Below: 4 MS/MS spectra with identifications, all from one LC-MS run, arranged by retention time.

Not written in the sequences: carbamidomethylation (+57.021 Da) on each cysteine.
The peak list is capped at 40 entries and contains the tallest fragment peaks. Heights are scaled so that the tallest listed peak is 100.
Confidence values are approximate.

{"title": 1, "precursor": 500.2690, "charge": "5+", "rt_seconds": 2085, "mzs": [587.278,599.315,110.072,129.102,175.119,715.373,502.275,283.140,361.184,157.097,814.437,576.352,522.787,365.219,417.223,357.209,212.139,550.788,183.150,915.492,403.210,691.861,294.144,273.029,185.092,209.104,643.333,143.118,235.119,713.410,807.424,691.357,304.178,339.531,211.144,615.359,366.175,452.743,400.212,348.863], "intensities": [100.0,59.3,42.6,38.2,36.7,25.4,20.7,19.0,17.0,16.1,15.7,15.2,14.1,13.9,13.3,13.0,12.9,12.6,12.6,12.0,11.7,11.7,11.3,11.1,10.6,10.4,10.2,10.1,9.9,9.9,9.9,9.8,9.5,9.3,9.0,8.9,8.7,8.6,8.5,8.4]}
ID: (+42.01)-GLPPVAHPPHAPSPGQTVKPEADR - very likely
Formula: C111H173N33O33
Cleavages seen: 9 of 23
Measured neutral mass: 2496.309 Da
Peaks accounted for:
110.072 H immonium
157.097 int. PS-CO
175.119 y1
183.150 int. LP-CO
185.092 int. PS
209.104 int. AH
211.144 int. LP
235.119 int. HP
283.140 int. PGQ
294.144 y5^2
361.184 y3
365.219 int. PPVA
403.210 int. AHPP
502.275 int. PPVAH
550.788 y10^2
587.278 y5
599.315 y11^2
691.357 y13^2
691.861 y13^2+i
715.373 y6
814.437 y7
915.492 y8

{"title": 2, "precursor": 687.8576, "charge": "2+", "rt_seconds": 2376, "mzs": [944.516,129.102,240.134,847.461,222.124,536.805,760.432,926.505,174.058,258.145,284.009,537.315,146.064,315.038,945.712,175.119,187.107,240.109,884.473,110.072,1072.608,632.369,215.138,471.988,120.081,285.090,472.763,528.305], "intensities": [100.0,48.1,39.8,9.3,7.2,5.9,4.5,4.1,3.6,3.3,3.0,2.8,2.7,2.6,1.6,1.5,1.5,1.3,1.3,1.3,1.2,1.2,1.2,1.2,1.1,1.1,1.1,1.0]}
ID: (+42.01)-MEKPSAGSGILSR - near certain
Formula: C57H99N17O20S
Cleavages seen: 7 of 12
Measured neutral mass: 1373.701 Da
Peaks accounted for:
146.064 a1
174.058 b1
175.119 y1
240.134 int. EK-H2O
258.145 int. EK
285.090 b2-H2O
472.763 y10^2
528.305 y5-NH3
536.805 y11^2
632.369 y6
760.432 y8
847.461 y9
926.505 y10-H2O
944.516 y10
1072.608 y11

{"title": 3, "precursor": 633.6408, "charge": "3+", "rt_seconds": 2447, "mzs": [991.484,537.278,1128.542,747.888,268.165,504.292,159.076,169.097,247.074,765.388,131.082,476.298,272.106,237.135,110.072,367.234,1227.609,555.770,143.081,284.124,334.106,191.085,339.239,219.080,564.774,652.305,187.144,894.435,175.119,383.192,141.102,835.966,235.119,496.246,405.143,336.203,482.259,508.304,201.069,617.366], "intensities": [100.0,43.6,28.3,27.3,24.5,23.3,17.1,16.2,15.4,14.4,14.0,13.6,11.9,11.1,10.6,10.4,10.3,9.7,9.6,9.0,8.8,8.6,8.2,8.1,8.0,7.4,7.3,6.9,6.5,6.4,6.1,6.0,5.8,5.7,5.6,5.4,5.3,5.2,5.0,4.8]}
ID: ASMDPAVVHPELN(+0.98)GAAYR - near certain
Formula: C82H127N23O27S
Cleavages seen: 10 of 17
Measured neutral mass: 1897.901 Da
Peaks accounted for:
110.072 H immonium
131.082 a2
141.102 int. PA-CO
143.081 int. AA
159.076 b2
169.097 int. PA
175.119 y1
191.085 int. SM-CO
201.069 int. SM-H2O
219.080 int. SM
235.119 int. HP
237.135 int. VH
247.074 int. MD
268.165 int. PAV
272.106 b3-H2O
284.124 int. DPA
334.106 int. SMD
336.203 int. VVH
367.234 int. PAVV
383.192 int. DPAV
405.143 b4
496.246 y9^2
504.292 int. PAVVH
537.278 y5
555.770 y10-H2O^2
564.774 y10^2
652.305 y6
747.888 y14^2
765.388 y7
894.435 y8
991.484 y9
1128.542 y10
1227.609 y11

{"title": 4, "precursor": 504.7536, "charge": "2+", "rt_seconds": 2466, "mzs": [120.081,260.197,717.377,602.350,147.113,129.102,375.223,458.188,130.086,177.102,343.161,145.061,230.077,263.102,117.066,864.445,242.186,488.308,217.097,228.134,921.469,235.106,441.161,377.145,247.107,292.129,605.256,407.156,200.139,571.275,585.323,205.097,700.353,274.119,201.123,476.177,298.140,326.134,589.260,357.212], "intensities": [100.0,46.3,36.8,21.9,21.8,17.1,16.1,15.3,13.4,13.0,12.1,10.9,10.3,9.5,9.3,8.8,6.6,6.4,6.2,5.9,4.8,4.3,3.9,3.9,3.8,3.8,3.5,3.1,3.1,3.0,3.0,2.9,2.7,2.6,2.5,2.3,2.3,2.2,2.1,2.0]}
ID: SGFDNIDIK - near certain
Formula: C44H69N11O16
Cleavages seen: 8 of 8
Measured neutral mass: 1007.493 Da
Peaks accounted for:
117.066 a2
120.081 F immonium
129.102 y1-H2O
130.086 y1-NH3
145.061 b2
147.113 y1
177.102 int. GF-CO
200.139 int. NI-CO
205.097 int. GF
228.134 int. NI
230.077 int. DN
235.106 int. FD-CO
242.186 y2-H2O
260.197 y2
263.102 int. FD
274.119 b3-H2O
292.129 b3
343.161 int. DNI
357.212 y3-H2O
375.223 y3
377.145 int. FDN
407.156 b4
458.188 int. DNID
488.308 y4
585.323 y5-NH3
602.350 y5
700.353 y6-NH3
717.377 y6
864.445 y7
921.469 y8

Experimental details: Source species: Homo sapiens. Tandem mass spectra were obtained by HCD.